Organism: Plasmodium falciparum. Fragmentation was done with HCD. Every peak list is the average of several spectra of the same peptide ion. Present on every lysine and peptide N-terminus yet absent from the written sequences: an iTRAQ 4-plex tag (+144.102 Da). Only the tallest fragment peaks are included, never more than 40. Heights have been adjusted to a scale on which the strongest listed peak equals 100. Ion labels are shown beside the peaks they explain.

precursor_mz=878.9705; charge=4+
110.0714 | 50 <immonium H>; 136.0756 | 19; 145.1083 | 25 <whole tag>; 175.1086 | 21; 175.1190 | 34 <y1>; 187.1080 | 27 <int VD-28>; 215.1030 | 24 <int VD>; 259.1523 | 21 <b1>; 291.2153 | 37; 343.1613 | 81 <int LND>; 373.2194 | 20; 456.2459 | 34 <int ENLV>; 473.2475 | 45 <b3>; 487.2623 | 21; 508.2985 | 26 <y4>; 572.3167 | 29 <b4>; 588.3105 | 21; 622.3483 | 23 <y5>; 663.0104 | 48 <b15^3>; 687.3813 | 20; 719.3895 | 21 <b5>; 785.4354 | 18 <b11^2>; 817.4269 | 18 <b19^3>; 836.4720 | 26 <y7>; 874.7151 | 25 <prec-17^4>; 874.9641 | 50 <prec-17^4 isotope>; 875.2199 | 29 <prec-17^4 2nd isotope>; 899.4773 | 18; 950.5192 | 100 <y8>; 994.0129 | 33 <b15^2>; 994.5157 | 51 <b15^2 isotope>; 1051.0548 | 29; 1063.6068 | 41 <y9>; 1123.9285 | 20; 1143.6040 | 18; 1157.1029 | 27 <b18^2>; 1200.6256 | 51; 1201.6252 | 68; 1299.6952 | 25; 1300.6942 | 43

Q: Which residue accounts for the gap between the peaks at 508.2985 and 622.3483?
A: Observed 114.0498, residue mass 114.0429, matched to asparagine (N).

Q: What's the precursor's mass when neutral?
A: The expression (m/z − 1.00728) × 4 evaluates to 3511.853 Da.

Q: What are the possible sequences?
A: NVDVFVHKLNDSSENLVNHINTINPHVR (prob. 0.99)

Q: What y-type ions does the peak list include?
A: y1, y4, y5, y7, y8 and y9.

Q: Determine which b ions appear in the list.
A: b1, b3, b4, b5, b11, b15, b18 and b19.